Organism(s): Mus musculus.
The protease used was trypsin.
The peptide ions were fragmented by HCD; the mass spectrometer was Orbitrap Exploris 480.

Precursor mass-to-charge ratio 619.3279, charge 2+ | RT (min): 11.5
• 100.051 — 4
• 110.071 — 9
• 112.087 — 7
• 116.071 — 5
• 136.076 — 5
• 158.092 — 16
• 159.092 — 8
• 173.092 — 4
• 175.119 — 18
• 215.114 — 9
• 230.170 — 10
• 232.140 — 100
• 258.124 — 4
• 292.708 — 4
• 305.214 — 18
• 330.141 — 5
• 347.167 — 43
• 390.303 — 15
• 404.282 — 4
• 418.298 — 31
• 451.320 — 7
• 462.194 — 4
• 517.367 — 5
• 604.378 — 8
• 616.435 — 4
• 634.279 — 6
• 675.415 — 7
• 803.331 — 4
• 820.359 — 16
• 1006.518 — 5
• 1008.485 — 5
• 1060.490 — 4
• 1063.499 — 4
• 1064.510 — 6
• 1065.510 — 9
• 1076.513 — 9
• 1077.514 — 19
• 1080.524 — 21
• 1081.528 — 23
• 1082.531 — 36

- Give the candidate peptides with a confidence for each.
  [+304.2071]-IWATDDGR - 99%

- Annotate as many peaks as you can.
  112.087 [immonium R-17], 158.092 [y1-17], 159.092 [immonium W], 173.092 [internal AT], 175.119 [y1], 215.114 [y2-17], 232.140 [y2], 258.124 [internal WA], 305.214 [intact tag], 330.141 [y3-17], 347.167 [y3], 390.303 [a1], 418.298 [b1], 462.194 [y4], 604.378 [b2], 634.279 [y6], 675.415 [b3], 803.331 [y7-17], 820.359 [y7], 1006.518 [b6]

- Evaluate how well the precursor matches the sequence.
  Theoretical m/z 619.3284; mass error -0.9 ppm.

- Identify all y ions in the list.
  y1, y2, y3, y4, y6 and y7.

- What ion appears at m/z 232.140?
  For m/z 232.140, the assignment is y2: the last 2 residues (GR), charge 1+.